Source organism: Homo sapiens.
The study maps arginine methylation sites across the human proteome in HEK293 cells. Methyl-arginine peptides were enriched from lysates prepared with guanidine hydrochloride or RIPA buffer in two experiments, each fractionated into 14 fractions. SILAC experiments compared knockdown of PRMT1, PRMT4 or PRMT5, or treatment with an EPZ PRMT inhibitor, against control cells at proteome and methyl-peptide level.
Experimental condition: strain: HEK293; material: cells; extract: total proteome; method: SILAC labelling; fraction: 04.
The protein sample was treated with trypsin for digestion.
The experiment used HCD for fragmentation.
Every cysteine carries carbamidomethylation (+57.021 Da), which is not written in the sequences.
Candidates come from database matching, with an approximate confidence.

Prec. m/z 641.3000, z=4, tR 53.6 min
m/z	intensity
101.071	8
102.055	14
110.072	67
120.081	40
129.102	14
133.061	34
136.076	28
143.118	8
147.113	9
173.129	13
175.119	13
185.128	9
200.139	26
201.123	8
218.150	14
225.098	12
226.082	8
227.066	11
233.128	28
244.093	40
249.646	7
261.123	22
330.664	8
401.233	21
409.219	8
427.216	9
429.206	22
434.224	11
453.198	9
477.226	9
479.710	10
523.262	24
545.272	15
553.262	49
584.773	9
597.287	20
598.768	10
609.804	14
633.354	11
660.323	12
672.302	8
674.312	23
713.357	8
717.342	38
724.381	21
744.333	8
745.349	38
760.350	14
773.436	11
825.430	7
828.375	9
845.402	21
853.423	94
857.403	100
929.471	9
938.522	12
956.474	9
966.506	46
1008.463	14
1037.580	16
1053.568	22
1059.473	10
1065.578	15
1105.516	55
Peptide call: DQYSHLLSDHFLPYQGHNSFR via the M+1 peak (prob. 90%)
Modifications: none; Matched intensity: 45%; Cleavages seen: 13 of 20; Source protein: tRNA (guanine(10)-N(2))-methyltransferase TRMT11 (TRMT11, Q7Z4G4); Species: Homo sapiens; Neutral mass: 2561.171 Da (M+1 peak)
Peak annotations: {"101.07": "Q immonium", "110.07": "H immonium", "120.08": "F immonium", "136.08": "Y immonium", "173.13": "internal LS-CO", "175.12": "y1", "201.12": "internal LS", "225.10": "internal SH", "226.08": "b2-H2O", "227.07": "b2-NH3", "233.13": "internal PY-CO", "244.09": "b2", "261.12": "internal PY", "330.66": "y5++", "409.22": "y3", "523.26": "y4", "553.26": "y9++", "598.77": "b10++", "609.80": "y10++", "660.32": "y5", "672.30": "b11++", "717.34": "y6", "744.33": "b6", "828.38": "y7-NH3", "845.40": "y7", "1008.46": "y8", "1059.47": "b9", "1105.52": "y9"}
Probably mixed in: RMLPPEELVPYYTDAK (3+), giving y1 147.11, y2 218.15, b3 401.23, y4 434.22, y5 597.29, b6 724.38, y6 760.35, b7 853.42, y7 857.40, y8 956.47, b8 966.51, b9 1065.58